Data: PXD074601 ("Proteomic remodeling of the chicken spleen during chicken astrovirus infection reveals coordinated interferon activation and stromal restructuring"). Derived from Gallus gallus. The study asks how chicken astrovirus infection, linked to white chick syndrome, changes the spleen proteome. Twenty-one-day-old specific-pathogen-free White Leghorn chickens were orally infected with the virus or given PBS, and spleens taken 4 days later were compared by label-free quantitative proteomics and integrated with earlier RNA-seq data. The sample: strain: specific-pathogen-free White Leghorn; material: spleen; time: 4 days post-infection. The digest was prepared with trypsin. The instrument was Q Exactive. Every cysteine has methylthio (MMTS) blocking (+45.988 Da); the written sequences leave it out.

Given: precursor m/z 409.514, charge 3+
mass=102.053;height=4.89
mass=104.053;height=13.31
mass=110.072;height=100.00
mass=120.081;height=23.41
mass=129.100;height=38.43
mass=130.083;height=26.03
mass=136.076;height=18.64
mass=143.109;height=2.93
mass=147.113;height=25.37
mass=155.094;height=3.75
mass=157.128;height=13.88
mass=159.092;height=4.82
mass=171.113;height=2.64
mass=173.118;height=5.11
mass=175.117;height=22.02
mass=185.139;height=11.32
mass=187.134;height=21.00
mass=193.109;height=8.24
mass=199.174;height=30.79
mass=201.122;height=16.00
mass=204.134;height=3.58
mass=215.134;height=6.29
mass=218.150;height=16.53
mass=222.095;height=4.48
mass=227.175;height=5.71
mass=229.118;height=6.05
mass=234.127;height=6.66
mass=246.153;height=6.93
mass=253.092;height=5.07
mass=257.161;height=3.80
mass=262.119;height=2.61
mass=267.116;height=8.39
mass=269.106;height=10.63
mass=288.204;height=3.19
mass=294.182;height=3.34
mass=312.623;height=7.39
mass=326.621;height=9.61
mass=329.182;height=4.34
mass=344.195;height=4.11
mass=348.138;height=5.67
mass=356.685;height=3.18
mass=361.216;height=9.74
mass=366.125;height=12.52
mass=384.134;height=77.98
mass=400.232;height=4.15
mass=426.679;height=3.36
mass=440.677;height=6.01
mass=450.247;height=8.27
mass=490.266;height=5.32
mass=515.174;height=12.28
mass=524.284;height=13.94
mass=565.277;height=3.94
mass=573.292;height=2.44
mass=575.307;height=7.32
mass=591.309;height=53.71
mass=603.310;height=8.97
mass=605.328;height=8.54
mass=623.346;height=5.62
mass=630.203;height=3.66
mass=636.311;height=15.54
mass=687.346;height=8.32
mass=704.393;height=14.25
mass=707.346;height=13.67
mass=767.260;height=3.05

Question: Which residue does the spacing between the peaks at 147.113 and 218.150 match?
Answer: The step is 71.037; alanine (A) has residue mass 71.037 and matches it.

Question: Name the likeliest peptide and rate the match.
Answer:
  HMDMHDLEAK | confident

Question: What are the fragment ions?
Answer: imm. M at 104.053, imm. H at 110.072, y1 at 147.113, y2-17 at 201.122, y2 at 218.150, b2 at 269.106, b5(2+) at 326.621, y3-18 at 329.182, y6(2+) at 356.685, b3-18 at 366.125, b3 at 384.134, b7(2+) at 440.677, b4 at 515.174, y5 at 575.307, b6 at 767.260

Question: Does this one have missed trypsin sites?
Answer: No.

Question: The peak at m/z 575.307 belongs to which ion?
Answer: At m/z 575.307: y5, corresponding to the last 5 residues (DLEAK), charge 1+.